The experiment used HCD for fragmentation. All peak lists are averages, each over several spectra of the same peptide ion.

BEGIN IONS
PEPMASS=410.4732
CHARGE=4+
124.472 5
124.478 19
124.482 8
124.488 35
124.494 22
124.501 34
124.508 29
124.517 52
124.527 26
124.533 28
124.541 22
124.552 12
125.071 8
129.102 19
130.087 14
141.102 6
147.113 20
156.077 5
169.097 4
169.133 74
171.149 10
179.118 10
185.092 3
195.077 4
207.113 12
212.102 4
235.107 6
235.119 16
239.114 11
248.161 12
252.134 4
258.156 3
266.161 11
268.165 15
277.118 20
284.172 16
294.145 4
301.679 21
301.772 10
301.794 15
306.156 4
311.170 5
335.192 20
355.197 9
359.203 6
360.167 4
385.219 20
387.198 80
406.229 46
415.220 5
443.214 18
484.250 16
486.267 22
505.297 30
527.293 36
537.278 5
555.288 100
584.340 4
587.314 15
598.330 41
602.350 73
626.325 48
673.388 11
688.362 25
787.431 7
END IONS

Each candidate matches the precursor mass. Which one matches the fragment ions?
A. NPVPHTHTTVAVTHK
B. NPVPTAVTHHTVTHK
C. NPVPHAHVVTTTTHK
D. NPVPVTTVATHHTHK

Result: C, NPVPHAHVVTTTTHK. b and y ions with a match: 5 for A, 5 for B, 9 for C and 5 for D.

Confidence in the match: very high
Annotated peaks: y6 (688.362), y4 (486.267), y1 (147.113), y3 (385.219), y1-H2O (129.102), internal PHAH (443.214), y2 (284.172), y5 (587.314), y1-NH3 (130.087), y2-H2O (266.161), y7 (787.431), b3 (311.170), b2 (212.102), b2-NH3 (195.077), internal PHA (306.156), b3-NH3 (294.145)